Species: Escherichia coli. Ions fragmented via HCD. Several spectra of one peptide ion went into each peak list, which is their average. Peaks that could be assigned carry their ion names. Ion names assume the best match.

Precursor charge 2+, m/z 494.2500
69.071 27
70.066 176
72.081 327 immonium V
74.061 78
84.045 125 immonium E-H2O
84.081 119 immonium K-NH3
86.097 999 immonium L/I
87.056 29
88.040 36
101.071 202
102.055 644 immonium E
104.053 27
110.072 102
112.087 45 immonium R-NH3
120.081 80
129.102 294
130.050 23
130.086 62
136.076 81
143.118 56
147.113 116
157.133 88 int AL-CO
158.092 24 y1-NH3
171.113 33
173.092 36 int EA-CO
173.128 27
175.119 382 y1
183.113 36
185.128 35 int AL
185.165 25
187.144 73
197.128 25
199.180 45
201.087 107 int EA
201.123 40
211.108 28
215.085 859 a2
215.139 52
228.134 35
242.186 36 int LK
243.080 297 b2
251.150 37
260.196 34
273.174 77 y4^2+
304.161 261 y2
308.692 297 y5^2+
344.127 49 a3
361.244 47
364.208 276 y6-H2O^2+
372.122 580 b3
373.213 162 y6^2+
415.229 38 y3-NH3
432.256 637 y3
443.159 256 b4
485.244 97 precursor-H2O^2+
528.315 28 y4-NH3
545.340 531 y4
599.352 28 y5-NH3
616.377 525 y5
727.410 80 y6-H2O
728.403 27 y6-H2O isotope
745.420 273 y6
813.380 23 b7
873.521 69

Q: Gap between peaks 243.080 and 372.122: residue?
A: Gap 129.042: glutamate (E), residue mass 129.043.

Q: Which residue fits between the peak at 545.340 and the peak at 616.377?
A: The gap is 71.037, which matches alanine (A), residue mass 71.037.

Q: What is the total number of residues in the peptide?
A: Peptide length = 8 residues.

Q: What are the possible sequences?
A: C[Pyro-carbamidomethyl]VEALKER (0.99)